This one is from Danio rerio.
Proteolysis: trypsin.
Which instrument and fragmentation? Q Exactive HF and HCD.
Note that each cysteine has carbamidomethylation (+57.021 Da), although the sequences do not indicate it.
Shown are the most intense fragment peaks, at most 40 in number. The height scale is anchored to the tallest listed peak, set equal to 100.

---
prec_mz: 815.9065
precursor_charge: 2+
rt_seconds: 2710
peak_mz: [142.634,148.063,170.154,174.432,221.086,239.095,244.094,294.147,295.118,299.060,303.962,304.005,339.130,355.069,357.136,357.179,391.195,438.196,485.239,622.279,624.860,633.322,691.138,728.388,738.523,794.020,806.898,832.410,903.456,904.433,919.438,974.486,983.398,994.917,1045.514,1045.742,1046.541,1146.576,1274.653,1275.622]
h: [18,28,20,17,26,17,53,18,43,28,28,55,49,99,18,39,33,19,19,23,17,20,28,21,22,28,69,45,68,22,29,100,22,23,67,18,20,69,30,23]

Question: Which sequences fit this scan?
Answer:
* QDLQTAAAAQEISER (confidence 99%)

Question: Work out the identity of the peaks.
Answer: y(3) +SER = 391.195; y(5) +EI = 633.322; y(7) +AQ = 832.410; y(8) +A = 903.456; y(9) +A = 974.486; y(10) +A = 1045.514; y(11) +T = 1146.576; y(12) +Q = 1274.653; b(2) +QD = 244.094; b(3) +L = 357.179; b(4) +Q = 485.239; prec-H2O 2+ = 806.898

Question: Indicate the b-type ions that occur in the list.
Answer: b2, b3 and b4.

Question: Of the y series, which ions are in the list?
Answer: y3, y5, y7, y8, y9, y10, y11 and y12.

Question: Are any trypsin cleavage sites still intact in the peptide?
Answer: It has none.